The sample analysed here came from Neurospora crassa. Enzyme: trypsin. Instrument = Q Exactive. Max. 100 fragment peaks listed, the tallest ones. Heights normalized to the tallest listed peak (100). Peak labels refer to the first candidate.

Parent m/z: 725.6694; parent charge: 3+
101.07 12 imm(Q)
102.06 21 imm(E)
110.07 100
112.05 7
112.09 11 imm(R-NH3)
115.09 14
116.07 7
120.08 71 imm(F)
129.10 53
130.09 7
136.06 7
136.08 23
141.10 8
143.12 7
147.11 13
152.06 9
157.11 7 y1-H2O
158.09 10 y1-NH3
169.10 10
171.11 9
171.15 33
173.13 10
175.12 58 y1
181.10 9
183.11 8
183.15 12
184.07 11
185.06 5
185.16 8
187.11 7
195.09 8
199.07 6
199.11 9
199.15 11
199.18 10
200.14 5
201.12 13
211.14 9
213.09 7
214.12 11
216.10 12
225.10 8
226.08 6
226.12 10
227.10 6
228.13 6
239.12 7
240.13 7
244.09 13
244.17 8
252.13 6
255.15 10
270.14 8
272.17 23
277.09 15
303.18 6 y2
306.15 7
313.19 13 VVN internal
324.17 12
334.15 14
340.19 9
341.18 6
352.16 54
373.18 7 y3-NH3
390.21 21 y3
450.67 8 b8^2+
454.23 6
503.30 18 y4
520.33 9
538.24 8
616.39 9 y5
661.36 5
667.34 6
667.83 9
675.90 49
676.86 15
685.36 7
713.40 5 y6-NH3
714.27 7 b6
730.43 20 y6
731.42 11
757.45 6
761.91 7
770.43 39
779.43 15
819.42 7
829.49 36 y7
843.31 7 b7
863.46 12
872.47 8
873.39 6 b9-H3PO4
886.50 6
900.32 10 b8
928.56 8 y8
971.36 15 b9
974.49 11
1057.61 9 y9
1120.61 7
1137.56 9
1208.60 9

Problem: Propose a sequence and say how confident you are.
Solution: RGS(ph)DAFEGAM(ox)EVVNLLSQR
ID confidence: 99%
Runners-up: none in contention

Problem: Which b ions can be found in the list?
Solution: b6, b7, b8 and b9.